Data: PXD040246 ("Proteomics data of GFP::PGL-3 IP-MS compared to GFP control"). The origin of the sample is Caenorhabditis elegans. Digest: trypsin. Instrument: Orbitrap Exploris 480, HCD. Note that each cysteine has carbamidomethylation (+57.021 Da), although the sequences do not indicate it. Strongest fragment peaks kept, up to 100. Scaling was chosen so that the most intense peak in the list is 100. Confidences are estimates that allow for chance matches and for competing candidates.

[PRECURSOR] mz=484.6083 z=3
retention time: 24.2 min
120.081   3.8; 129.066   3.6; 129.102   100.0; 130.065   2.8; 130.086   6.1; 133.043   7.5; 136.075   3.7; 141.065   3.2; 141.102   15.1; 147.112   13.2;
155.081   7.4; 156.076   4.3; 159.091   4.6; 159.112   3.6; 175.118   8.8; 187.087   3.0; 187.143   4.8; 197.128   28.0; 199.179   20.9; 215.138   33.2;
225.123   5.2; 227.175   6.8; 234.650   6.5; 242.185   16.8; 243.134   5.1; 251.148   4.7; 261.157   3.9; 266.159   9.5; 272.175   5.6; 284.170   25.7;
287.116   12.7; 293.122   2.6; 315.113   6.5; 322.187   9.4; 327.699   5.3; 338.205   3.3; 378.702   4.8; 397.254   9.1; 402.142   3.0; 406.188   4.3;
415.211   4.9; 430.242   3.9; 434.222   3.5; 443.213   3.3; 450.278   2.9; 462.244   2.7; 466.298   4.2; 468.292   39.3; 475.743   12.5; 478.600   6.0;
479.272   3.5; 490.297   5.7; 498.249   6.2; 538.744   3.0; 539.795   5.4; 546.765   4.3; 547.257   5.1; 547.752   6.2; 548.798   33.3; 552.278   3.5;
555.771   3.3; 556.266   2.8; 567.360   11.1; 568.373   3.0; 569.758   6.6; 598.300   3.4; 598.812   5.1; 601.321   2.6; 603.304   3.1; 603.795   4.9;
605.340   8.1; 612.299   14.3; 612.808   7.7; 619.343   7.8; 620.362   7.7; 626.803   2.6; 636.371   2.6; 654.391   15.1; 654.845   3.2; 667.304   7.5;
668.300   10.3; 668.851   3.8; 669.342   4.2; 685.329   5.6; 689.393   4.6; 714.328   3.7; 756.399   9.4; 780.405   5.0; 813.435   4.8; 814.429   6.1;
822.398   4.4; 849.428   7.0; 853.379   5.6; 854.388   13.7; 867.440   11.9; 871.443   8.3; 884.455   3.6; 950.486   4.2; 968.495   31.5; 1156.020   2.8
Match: ELLKPGCSVALHK
Estimated probability: 99%
Also possible: n/a
Mods: only the fixed ones; Chemical formula: C64H110N18O18S; Calculated monoisotopic mass: 1450.7966 Da; Precursor error: +4.4 ppm; Intensity explained: 52%; Cleavages seen: 10 of 12; Source protein: Probable 26S proteasome regulatory subunit 6B (rpt-3, P46502); Position in protein: 118-130; Protein's organism: Caenorhabditis elegans; Measured neutral mass: 1450.803 Da
Peak labels: 129.10 is y1-H2O | 468.29 is y4 | 548.80 is y10(2+) | 215.14 is a2 | 968.50 is y9 | 284.17 is y2 | 654.39 is y6 | 147.11 is y1 | 475.74 is y9-H2O(2+) | 867.44 is b8-H2O | 567.36 is y5 | 266.16 is y2-H2O | 322.19 is internal ALH | 397.25 is y3 | 871.44 is y8 | 605.34 is y11(2+) | 133.04 is imm C(cam) | 234.65 is y4(2+) | 315.11 is internal PGC | 130.09 is y1-NH3 | 478.60 is prec-H2O(3+) | 539.80 is y10-H2O(2+) | 327.70 is y6(2+) | 225.12 is b2-H2O | 243.13 is b2 | 780.41 is b7-H2O | 950.49 is y9-H2O | 466.30 is b4-H2O | 434.22 is b8-H2O(2+) | 338.21 is b3-H2O | 402.14 is internal PGCS | 450.28 is y4-H2O